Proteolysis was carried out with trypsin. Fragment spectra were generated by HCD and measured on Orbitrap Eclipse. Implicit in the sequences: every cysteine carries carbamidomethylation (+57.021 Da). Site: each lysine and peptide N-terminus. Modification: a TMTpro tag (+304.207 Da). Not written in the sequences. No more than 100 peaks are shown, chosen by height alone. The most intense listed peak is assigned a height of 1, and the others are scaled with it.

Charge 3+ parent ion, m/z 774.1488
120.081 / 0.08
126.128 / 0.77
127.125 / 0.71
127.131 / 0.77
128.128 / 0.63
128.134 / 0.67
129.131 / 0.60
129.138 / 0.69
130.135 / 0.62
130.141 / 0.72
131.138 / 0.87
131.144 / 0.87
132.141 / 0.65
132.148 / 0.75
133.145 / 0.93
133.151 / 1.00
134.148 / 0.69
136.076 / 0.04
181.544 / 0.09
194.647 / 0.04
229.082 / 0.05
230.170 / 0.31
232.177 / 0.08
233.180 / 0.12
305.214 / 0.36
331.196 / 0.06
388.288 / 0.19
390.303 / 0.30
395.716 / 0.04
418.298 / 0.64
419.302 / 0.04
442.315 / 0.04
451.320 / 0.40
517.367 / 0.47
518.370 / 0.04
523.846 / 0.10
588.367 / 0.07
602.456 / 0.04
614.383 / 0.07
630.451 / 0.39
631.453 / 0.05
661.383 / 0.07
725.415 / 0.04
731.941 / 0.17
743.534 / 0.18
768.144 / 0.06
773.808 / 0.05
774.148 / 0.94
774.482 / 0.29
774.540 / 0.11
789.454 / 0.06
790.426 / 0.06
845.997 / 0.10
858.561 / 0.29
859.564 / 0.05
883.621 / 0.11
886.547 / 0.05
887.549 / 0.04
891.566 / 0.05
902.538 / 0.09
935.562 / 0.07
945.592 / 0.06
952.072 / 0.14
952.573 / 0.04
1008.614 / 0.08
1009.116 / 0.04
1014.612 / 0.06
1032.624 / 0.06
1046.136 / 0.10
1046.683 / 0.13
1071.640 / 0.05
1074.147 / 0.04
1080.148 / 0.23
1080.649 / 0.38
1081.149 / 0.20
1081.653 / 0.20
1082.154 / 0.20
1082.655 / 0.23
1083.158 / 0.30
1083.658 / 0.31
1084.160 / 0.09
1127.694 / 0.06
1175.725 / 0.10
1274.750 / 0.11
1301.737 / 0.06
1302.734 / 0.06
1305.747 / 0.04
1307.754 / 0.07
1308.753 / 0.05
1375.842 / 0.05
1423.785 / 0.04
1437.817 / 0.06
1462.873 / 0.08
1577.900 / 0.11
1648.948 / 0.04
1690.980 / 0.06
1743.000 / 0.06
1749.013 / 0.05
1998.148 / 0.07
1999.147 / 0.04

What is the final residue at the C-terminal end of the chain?
Lysine, i.e. K.

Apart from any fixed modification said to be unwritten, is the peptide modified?
Nope.

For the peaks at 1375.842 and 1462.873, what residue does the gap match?
The spacing comes out at 87.031. That corresponds to serine (S), residue mass 87.032.

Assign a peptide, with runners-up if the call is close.
IVLLDSSLEYKK
Match probability: 99%
Alternative assignments: none in contention

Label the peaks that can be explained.
133.151	tag reporter
774.148	p(3+)
133.145	tag reporter
131.144	tag reporter
131.138	tag reporter
127.131	tag reporter
126.128	tag reporter
132.148	tag reporter
130.141	tag reporter
127.125	tag reporter
134.148	tag reporter
129.138	tag reporter
128.134	tag reporter
132.141	tag reporter
418.298	b1
128.128	tag reporter
130.135	tag reporter
129.131	tag reporter
517.367	b2
451.320	y1
630.451	b3
305.214	cleaved tag
390.303	a1
774.482	p(3+) M+1
858.561	b5
743.534	b4
731.941	y7(2+)
952.072	y11(2+)
1046.683	y3
883.621	y2
1274.750	b9
1577.900	y8
523.846	y3(2+)
1175.725	y4
845.997	y9(2+)
902.538	y10(2+)
1462.873	y7
935.562	b11(2+)
588.367	y4(2+)
789.454	y8(2+)
1690.980	y9
1032.624	b7
1014.612	b7-H2O
945.592	b6
768.144	p-H2O(3+)
1437.817	b10
1127.694	b8-H2O
1375.842	y6
859.564	b5 M+1
631.453	b3 M+1
419.302	b1 M+1
518.370	b2 M+1
136.076	imm Y
442.315	y2(2+)
952.573	y11(2+) M+1
602.456	a3
725.415	int(EYK)